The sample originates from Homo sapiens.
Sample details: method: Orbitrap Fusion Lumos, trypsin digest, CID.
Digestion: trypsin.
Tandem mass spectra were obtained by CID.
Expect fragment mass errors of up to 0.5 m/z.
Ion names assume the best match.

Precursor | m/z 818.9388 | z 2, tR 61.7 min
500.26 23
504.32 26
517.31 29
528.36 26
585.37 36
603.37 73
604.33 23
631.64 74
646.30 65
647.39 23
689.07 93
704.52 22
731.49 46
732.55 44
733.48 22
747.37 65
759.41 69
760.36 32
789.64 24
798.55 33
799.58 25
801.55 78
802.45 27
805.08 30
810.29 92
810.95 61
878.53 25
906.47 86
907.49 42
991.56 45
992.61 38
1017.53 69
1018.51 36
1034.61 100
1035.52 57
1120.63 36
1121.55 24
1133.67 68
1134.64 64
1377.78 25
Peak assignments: 517.31 y4; 646.30 y5 +E; 759.41 y6 +L; 906.47 y7 +F; 1034.61 y8 +Q; 1133.67 y9 +V; 631.64 y10++ +K; 504.32 b4; 603.37 b5 +V; 731.49 b6 +Q; 878.53 b7 +F; 991.56 b8 +L; 1120.63 b9 +E; 500.26 y4-NH3; 585.37 b5-H2O; 689.07 y11++ or b11++; 810.29 parent-H2O++; 604.33 b5 isotope; 647.39 y5 isotope; 760.36 y6 isotope; 907.49 y7 isotope; 1035.52 y8 isotope; 1121.55 b9 isotope
Peptide matches:
- FIDKVQFLEQQNK (confident, 99%)
Modifications: none
Explained intensity: 63%
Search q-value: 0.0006
From protein: Keratin, type II cytoskeletal 4 (KRT4, P19013)
Residues: 151-163
Protein's organism: Homo sapiens
Termini: one end was not made by the enzyme
Stretches of unproven order: F1-D3, Q10-K13